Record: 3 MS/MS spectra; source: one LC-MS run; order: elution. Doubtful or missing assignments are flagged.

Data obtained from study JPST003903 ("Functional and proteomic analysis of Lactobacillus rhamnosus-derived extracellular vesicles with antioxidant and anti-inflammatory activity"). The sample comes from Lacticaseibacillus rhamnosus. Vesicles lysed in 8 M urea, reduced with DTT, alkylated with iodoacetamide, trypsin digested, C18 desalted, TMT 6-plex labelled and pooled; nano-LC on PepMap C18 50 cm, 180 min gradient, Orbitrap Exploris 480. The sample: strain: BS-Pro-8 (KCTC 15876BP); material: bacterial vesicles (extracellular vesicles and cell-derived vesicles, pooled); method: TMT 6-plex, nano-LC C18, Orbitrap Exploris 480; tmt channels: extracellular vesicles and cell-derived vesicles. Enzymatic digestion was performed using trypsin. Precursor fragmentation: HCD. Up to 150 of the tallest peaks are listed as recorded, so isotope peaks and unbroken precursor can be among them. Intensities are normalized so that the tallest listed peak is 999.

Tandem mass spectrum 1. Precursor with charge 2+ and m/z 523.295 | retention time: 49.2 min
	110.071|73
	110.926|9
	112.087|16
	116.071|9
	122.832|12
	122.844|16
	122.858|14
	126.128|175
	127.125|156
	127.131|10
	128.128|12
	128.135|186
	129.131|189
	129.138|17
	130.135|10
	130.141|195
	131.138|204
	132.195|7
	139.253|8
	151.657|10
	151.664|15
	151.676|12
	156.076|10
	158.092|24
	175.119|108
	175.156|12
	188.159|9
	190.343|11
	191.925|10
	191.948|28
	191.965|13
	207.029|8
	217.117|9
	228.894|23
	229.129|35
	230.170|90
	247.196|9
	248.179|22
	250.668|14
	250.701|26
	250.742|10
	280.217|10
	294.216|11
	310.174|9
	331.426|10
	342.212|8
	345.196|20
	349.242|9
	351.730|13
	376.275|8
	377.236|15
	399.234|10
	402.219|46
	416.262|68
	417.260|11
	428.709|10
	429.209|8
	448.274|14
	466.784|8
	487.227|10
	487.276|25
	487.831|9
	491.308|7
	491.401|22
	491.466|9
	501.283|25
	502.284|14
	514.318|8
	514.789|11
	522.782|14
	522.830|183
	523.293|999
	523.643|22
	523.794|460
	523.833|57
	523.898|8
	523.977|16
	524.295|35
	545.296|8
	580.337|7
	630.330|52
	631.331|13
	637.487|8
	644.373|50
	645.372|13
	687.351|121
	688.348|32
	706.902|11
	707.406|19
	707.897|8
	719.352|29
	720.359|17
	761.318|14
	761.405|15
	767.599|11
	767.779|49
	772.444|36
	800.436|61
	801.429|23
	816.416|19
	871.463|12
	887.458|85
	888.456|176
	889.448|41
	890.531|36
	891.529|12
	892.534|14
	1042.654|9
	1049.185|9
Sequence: (tmt)-GDVEGLAR
How sure: strong, 85%
Molecular formula: C41[13C]4H77N12[15N]O15
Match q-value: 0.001
Precursor neutral mass: 1044.575 Da
Explained peaks: 175.12 -> y1; 416.26 -> y4; 644.37 -> y6; 402.22 -> b2; 501.28 -> b3; 630.33 -> b4; 687.35 -> b5; 800.44 -> b6; 158.09 -> y1-NH3; 229.13 -> y2-NH3; 342.21 -> y3-NH3; 399.23 -> y4-NH3; 772.44 -> a6; 523.29 -> prec 2+; 112.09 -> imm(R-NH3); 230.17 -> cleaved tag; 126.13 -> reporter; 127.13 -> reporter; 127.13 -> reporter; 128.13 -> reporter; 128.14 -> reporter; 129.13 -> reporter; 129.14 -> reporter; 130.14 -> reporter; 130.14 -> reporter; 131.14 -> reporter; 502.28 -> b3 13C; 523.79 -> prec 2+ 13C; 631.33 -> b4 13C; 645.37 -> y6 13C

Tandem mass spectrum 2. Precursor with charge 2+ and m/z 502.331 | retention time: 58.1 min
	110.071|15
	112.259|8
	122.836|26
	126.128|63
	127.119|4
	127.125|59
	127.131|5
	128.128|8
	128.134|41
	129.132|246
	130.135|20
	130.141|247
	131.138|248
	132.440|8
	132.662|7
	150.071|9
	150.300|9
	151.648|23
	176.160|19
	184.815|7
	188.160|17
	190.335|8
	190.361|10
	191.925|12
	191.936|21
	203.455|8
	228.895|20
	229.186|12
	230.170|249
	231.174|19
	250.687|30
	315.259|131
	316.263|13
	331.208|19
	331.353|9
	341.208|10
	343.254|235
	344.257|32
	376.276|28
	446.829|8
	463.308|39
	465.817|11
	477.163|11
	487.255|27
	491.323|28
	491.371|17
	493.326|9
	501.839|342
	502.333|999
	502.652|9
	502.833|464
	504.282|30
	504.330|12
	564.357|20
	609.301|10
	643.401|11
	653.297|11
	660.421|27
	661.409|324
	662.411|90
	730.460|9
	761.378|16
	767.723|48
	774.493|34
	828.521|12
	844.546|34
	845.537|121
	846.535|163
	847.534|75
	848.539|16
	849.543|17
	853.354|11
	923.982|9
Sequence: no confident match
Precursor neutral mass: 1002.647 Da

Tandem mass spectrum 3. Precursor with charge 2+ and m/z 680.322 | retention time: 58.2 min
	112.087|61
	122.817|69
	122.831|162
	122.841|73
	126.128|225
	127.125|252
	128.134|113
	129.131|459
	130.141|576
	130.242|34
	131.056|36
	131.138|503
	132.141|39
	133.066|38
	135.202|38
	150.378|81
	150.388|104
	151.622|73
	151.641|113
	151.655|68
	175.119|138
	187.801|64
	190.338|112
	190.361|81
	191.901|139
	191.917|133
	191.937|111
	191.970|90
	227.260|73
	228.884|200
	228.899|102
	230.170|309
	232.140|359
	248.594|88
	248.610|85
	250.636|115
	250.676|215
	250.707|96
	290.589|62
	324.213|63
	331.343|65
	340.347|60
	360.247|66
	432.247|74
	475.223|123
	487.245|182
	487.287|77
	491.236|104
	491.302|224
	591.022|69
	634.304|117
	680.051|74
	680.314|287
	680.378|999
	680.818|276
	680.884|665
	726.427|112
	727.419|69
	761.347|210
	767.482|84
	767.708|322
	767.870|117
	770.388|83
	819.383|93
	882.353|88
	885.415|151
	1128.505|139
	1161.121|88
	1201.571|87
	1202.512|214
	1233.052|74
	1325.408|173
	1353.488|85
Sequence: (tmt)-FTYEDQDGR
How sure: moderate, 75%
Precursor neutral mass: 1358.629 Da
Explained peaks: 175.12 -> y1; 232.14 -> y2; 475.22 -> y4; 882.35 -> y7; 770.39 -> b4; 885.42 -> b5; 1128.51 -> b7; 680.31 -> prec 2+; 112.09 -> imm(R-NH3); 230.17 -> cleaved tag; 126.13 -> reporter; 127.13 -> reporter; 128.13 -> reporter; 129.13 -> reporter; 130.14 -> reporter; 131.14 -> reporter; 132.14 -> reporter 13C; 680.82 -> prec 2+ 13C